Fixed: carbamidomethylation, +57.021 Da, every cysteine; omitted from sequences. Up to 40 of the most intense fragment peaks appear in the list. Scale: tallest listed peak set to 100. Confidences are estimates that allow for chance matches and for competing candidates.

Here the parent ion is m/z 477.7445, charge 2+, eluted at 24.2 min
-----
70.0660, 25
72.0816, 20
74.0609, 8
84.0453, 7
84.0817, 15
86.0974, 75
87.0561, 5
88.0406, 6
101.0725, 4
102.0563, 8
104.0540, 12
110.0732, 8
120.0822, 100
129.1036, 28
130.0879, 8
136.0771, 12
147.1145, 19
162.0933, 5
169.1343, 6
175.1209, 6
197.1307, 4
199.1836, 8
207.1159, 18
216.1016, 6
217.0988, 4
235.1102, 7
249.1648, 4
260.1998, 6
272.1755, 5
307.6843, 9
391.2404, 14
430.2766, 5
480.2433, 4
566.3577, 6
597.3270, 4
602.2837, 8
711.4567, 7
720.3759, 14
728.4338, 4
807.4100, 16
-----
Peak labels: 70.0660 P immonium, 74.0609 T immonium, 84.0817 K-NH3 immonium, 87.0561 N immonium, 120.0822 F immonium, 129.1036 y1-H2O, 130.0879 y1-NH3, 147.1145 y1, 207.1159 a2, 216.1016 int(TN), 217.0988 b2-H2O, 235.1102 b2, 391.2404 y3, 720.3759 y6, 807.4100 y7
Rank 1: FSTNNPFK (fairly high)
Formula: C44H63N11O13
Calculated mass: 953.4607 Da
Bond coverage: 4 of 7
Species: Homo sapiens
Specificity: one end was not made by the enzyme
Stretches of unproven order: T3-N5, P6-F7

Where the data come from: Organism(s): Homo sapiens. Sample conditions: strain: HK-2; material: cells. For digestion, trypsin was used. Fragmentation was carried out by HCD, with Q Exactive as the instrument.